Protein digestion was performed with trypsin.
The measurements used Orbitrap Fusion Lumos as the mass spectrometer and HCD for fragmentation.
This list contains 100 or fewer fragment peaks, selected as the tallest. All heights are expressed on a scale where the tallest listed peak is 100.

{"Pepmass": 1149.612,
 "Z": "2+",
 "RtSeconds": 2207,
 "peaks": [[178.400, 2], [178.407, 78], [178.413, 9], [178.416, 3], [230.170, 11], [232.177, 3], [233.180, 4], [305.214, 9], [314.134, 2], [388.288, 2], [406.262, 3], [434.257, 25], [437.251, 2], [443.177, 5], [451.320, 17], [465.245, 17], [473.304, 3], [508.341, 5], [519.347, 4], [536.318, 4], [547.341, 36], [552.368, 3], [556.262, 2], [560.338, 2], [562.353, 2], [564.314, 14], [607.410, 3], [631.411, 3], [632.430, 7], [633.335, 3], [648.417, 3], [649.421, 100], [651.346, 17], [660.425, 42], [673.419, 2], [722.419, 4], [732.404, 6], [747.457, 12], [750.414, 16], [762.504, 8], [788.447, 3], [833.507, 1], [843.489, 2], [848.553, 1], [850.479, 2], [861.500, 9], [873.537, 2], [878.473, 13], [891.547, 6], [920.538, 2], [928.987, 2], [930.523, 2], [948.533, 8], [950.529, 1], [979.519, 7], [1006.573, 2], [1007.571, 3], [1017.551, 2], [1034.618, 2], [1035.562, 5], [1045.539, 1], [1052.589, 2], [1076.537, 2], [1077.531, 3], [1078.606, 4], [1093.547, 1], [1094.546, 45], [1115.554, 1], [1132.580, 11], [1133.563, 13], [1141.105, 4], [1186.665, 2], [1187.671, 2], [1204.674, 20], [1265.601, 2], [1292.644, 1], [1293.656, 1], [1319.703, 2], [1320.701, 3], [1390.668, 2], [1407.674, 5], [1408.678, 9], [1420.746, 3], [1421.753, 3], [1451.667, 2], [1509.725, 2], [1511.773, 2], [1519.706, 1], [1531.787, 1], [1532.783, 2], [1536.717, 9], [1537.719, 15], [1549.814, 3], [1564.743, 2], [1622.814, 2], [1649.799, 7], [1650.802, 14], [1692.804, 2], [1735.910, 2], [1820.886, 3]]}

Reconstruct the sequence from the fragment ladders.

Precursor m/z = 1149.612, charge = 2+, neutral mass = 2297.209 Da.

With water plus a proton (19.018) as the starting point, the y ladder from the C-terminus reads:
y1 451.320: +432.302 = K(+304.21)
y2 552.368: +101.048 = T
y3 649.421: +97.053 = P
y4 762.504: +113.083 = L/I
y5 891.547: +129.043 = E
y6 1006.573: +115.026 = D
y8 1204.674: +198.101 = possibly P + T (order not shown)
y9 1319.703: +115.029 = D
y10 1420.746: +101.043 = T
Last y ion to whole peptide (MH+): 877.47 = a gap (residues unknown)

b series, read from the N-terminus, beginning at a proton (1.007):
b1 465.245: +464.238 = C(+57.02) with the terminal +304.21
b2 564.314: +99.069 = V
b3 651.346: +87.032 = S
b4 750.414: +99.068 = V
b5 878.473: +128.059 = Q
b6 979.519: +101.046 = T
b7 1094.546: +115.027 = D
b9 1292.644: +198.098 = possibly P + T (order not shown)
b10 1407.674: +115.030 = D
b11 1536.717: +129.043 = E
b12 1649.799: +113.082 = L/I
Step from the final b ion to the whole peptide (MH+ - H2O): 630.41 = a gap (residues unknown)

Sequence with mass gaps: [TMTpro]-C[Carbamidomethyl]VSVQTD[gap 198.098]DELPTK[TMTpro]. Leu and Ile weigh the same, so both are written L.

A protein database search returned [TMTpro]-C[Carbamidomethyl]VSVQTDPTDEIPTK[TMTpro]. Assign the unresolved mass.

PT accounts for the 198.098 gap (calc. 198.100).
The peptide's calculated mass is 2297.207 Da.

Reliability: confident, 99%
Ions assigned:
ion	m/z
whole tag	305.214
int TDP	314.134
a1+	437.251
int PTDE	443.177
y1+	451.320
b1+	465.245
a2+	536.318
y2+	552.368
int PTDEI	556.262
b2+	564.314
y3-H2O+	631.411
b3-H2O+	633.335
y3+	649.421
b3+	651.346
a4+	722.419
b4-H2O+	732.404
b4+	750.414
y4+	762.504
a5+	850.479
y5-H2O+	873.537
b5+	878.473
y5+	891.547
b6+	979.519
y6+	1006.573
b7-H2O+	1076.537
b7+	1094.546
prec-NH3++	1141.105
y8-H2O+	1186.665
y8-H2O+ M+1	1187.671
y8+	1204.674
b9+	1292.644
b9+ M+1	1293.656
y9+	1319.703
b10+	1407.674
b10+ M+1	1408.678
y10+	1420.746
y10+ M+1	1421.753
y11-NH3+	1531.787
y11-NH3+ M+1	1532.783
b11+	1536.717
b11+ M+1	1537.719
b12+	1649.799